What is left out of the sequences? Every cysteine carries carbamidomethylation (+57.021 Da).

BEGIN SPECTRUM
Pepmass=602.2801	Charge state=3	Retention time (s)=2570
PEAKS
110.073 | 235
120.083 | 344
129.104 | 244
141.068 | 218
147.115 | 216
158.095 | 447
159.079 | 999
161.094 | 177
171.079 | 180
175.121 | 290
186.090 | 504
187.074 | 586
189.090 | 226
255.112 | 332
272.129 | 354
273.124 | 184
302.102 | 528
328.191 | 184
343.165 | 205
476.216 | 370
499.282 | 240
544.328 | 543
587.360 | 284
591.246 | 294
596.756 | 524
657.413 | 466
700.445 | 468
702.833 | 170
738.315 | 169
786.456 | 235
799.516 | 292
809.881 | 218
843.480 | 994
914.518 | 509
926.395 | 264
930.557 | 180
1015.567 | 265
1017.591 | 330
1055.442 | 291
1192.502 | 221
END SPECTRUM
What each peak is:
175.121	y_1 +R
476.216	y_4 +GED
591.246	y_5 +D
738.315	y_6 +F
926.395	y_8 +ST
1055.442	y_9 +E
1192.502	y_10 +H
596.756	y_10 2+
702.833	y_12 2+ +LV
809.881	y_14 2+ +DV
187.074	b_2 +DA
302.102	b_3 +D
158.095	y_1-NH3
273.124	y_2-NH3
159.079	a_2
161.094	internal-ST-CO
171.079	internal-ST-H2O
189.090	internal-ST
328.191	internal-DVL
110.073	H immonium
120.083	F immonium
Suggested sequence: DADVLVHESTFDGEDR
Assignment confidence: 0.99
Could also be: none
PTMs: none
Intensity explained: 50%
Protein: Ribonuclease Z (rnz, A0A2R8A0D5)
Precursor neutral mass: 1803.818 Da
Order not shown by the fragments: D1-A2, L5-V6, S9-T10, G13-D15
Probable second peptide in the scan: NASMVLAAQAVK, charge 2, m/z 601.84; its peaks: y_1 147.115, b_2 186.090, y_6 587.360, y_7 700.445, y_8 799.516, y_9 930.557, y_10 1017.591

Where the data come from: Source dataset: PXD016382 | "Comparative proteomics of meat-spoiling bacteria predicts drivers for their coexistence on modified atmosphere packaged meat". Digest: trypsin. Recorded with HCD fragmentation (instrument: Q Exactive HF-X).